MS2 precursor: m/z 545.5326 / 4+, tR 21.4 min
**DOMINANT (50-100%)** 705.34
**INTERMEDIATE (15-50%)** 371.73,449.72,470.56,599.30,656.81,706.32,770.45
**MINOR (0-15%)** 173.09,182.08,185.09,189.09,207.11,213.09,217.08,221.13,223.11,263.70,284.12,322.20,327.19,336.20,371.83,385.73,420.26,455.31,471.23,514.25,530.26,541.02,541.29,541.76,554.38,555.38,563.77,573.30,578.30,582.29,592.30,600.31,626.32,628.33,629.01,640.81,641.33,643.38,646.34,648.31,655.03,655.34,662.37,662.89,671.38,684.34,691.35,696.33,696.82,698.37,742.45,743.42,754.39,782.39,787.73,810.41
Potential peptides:
* SEVRKAVPDAVESRYSRTE | 0.99
Monoisotopic mass: 2178.1029 Da
Cleavages seen: 9 of 18
Species: Homo sapiens
What each peak is:
* 185.09 = PD-28 internal
* 189.09 = a2
* 213.09 = PD internal
* 217.08 = b2
* 284.12 = PDA internal
* 327.19 = b6-18^2
* 336.20 = b6^2
* 385.73 = b7^2
* 449.72 = y7^2
* 455.31 = VRKA internal
* 470.56 = y12^3
* 514.25 = y8^2
* 541.02 = precursor-18^4
* 563.77 = y9^2
* 592.30 = b16^3
* 599.30 = y10^2
* 656.81 = y11^2
* 671.38 = b6
* 696.33 = y12-18^2
* 696.82 = y12-17^2
* 705.34 = y12^2
* 742.45 = a7
* 754.39 = b14-17^2
* 770.45 = b7

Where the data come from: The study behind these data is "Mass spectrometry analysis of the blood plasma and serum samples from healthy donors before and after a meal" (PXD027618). The sample was sourced from Homo sapiens. Recorded for this sample: material: blood serum; clinical group: healthy; extract: endogenous peptides (below 10 kDa ultrafiltrate, C18 desalted). Prep note: protease digestion skipped. What were the spectra measured on? Q Exactive HF.